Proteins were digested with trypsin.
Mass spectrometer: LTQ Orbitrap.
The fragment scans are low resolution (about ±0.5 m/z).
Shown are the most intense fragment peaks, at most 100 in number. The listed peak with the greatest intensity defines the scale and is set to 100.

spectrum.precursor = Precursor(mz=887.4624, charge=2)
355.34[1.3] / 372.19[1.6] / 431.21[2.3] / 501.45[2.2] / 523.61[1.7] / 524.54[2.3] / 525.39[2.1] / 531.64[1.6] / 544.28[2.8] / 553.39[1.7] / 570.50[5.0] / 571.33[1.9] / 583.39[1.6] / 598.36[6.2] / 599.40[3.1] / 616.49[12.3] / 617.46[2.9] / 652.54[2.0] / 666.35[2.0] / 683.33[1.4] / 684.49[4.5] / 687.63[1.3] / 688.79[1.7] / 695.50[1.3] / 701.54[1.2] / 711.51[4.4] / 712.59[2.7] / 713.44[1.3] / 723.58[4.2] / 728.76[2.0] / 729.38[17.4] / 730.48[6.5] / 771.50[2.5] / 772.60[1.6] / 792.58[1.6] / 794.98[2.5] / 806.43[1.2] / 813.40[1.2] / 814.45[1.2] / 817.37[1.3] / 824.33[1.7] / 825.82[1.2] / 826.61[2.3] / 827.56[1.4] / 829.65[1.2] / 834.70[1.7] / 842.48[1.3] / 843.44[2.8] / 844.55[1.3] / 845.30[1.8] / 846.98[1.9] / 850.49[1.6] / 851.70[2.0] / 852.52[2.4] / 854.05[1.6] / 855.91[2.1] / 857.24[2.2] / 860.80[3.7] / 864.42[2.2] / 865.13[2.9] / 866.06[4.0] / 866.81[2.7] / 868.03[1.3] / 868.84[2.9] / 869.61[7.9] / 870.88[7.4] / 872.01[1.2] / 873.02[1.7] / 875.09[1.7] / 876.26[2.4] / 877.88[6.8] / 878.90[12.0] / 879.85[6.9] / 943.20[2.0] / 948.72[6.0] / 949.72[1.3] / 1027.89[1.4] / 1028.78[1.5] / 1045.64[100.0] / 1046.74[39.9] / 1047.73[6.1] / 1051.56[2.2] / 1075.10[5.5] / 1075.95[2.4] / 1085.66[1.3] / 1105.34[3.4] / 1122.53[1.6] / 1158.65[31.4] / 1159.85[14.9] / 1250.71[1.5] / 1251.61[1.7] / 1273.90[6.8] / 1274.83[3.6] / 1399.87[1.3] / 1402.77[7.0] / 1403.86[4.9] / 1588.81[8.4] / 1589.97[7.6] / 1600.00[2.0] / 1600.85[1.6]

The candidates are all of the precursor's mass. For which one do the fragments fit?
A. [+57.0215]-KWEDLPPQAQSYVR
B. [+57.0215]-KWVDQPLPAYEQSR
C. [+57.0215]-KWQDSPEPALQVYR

Option A, [+57.0215]-KWEDLPPQAQSYVR. Number of matched b and y ions: 22 for A, 8 for B and 8 for C.

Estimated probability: 0.85
Also possible: K[+57.0215]WEDLPPQAQSYVR (prob. 0.05)
Peaks accounted for (first sequence): 501.45 = b3 | 524.54 = y4 | 598.36 = b4-H2O | 616.49 = b4 | 617.46 = b4+i | 652.54 = y5 | 711.51 = b5-H2O | 723.58 = y6 | 729.38 = b5 | 730.48 = b5+i | 794.98 = y13²⁺ | 826.61 = b6 | 827.56 = b6+i | 851.70 = y7 | 948.72 = y8 | 949.72 = y8+i | 1045.64 = y9 | 1046.74 = y9+i | 1051.56 = b8 | 1158.65 = y10 | 1273.90 = y11 | 1274.83 = y11+i | 1402.77 = y12 | 1403.86 = y12+i | 1588.81 = y13 | 1589.97 = y13+i | 1600.00 = b13 | 1600.85 = b13+i